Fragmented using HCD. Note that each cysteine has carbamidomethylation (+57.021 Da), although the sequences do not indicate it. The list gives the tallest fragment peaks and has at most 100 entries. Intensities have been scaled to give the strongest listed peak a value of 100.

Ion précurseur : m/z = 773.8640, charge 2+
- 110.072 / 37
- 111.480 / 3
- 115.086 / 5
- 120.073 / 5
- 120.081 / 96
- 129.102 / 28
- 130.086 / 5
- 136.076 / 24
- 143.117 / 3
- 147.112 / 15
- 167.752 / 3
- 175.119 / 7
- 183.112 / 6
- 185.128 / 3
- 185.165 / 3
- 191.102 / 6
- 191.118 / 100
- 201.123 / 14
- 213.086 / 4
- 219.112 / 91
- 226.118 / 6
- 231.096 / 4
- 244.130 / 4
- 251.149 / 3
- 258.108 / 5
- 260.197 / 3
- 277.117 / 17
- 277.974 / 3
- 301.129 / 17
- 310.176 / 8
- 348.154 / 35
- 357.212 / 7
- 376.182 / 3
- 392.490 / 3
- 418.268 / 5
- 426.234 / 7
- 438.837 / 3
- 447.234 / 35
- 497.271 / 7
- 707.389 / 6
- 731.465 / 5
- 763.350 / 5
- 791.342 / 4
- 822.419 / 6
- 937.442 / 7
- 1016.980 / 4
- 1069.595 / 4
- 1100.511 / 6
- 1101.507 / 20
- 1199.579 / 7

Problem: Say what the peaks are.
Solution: y1 at 147.112 | y2 at 310.176 | y3 at 447.234 | y5 at 707.389 | y6 at 822.419 | y7 at 937.442 | y9 at 1199.579 | b2 at 219.112 | b3 at 348.154 | y1-H2O at 129.102 | y1-NH3 at 130.086 | a2 at 191.118 | internal LH at 251.149 | internal FE at 277.117 | internal HY at 301.129 | H immonium at 110.072 | F immonium at 120.081 | Y immonium at 136.076

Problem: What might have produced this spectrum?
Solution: AFEVYDDFLHYK
Reliability: 0.99
Other contenders: -

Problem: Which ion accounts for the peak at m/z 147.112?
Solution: For m/z 147.112, the assignment is y1: the last residue (K), charge 1+.